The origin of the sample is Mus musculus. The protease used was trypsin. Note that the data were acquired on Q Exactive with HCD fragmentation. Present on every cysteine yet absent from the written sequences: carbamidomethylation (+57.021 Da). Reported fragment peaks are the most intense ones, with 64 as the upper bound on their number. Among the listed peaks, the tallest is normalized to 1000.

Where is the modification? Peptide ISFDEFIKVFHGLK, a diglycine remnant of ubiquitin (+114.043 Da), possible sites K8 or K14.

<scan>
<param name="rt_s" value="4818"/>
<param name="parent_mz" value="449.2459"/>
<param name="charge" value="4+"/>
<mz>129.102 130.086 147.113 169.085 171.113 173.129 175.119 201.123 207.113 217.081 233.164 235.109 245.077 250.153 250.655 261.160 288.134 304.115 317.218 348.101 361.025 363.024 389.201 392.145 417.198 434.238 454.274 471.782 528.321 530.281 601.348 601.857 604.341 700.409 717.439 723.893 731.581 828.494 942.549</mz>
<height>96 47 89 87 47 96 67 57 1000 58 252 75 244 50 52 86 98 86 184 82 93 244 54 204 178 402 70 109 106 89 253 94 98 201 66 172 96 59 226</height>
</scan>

Assigned site K8: ISFDEFIK[GG]VFHGLK. The signal assigned to y(3) at 317.218, y(5) at 601.348 and y(6) at 700.409 is compatible with K8 and not with K14.

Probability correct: 0.99
Assignments: 129.102 (y(1)-H2O), 130.086 (y(1)-NH3), 147.113 (y(1)), 173.129 (a(2)), 201.123 (b(2)), 317.218 (y(3)), 392.145 (int(FDE)), 454.274 (y(4)), 471.782 (y(7)^2), 528.321 (y(8)^2), 601.348 (y(5)), 601.857 (y(9)^2), 700.409 (y(6)), 723.893 (y(11)^2), 942.549 (y(7))